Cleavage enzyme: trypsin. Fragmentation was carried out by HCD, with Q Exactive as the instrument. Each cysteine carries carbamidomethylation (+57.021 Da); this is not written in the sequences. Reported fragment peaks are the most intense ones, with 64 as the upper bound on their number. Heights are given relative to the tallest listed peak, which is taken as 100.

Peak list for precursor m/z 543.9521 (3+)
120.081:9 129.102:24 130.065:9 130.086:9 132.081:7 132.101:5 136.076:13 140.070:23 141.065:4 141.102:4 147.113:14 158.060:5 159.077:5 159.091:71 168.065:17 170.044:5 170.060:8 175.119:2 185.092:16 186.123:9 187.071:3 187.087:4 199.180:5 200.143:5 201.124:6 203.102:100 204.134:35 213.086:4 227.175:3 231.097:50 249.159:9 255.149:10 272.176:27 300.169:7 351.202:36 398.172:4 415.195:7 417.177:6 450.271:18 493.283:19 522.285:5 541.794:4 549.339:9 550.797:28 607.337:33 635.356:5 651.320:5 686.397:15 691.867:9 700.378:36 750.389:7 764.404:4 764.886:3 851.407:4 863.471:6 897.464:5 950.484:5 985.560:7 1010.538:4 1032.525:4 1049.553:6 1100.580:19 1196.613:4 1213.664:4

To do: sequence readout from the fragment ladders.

The precursor's neutral mass is 1628.834 Da, given m/z 543.9521 and charge 3+.

y series, reading in from the C-terminus, initial value water plus a proton (19.018):
y1 147.113: +128.095 = K
y2 204.134: +57.021 = G
y3 351.202: +147.068 = F
y4 450.271: +99.069 = V
y5 549.339: +99.068 = V
y6 686.397: +137.058 = H
y8 985.560: +299.163 = a gap, perhaps L/I + W
y9 1100.580: +115.020 = D
y10 1213.664: +113.084 = L/I
From the last y ion to the whole peptide (MH+): 416.18 = a stretch that the mass alone does not identify

b ladder, starting at 1.007 for a proton, read from the N-terminus:
b2 231.097: +230.090 = a gap, perhaps E + T, or M + V
b3 417.177: +186.080 = W

That gives [gap 230.090]WLD[gap 299.163]HVVFGK; these steps do not settle the rest. I and L are not distinguished.

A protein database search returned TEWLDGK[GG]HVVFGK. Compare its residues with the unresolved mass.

Gap 230.090 -> TE (230.090)
Gap 299.163 -> GK[GG] (299.159)
Peptide mass: 1628.831 Da (calculated).

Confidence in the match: near certain, 99%
Fragment assignments: {"y1": 147.113, "y2": 204.134, "y3": 351.202, "y4": 450.271, "y5": 549.339, "y6": 686.397, "y8": 985.560, "y8(2+)": 493.283, "y9": 1100.580, "y9(2+)": 550.797, "y10": 1213.664, "y10(2+)": 607.337, "y11(2+)": 700.378, "b2": 231.097, "b3": 417.177, "y1-H2O": 129.102, "y1-NH3": 130.086, "y2-H2O": 186.123, "y9-H2O(2+)": 541.794, "y11-NH3(2+)": 691.867, "b2-H2O": 213.086, "a2": 203.102, "WL-CO internal": 272.176, "WL internal": 300.169, "WLD internal": 415.195, "immonium F": 120.081, "immonium W": 159.091}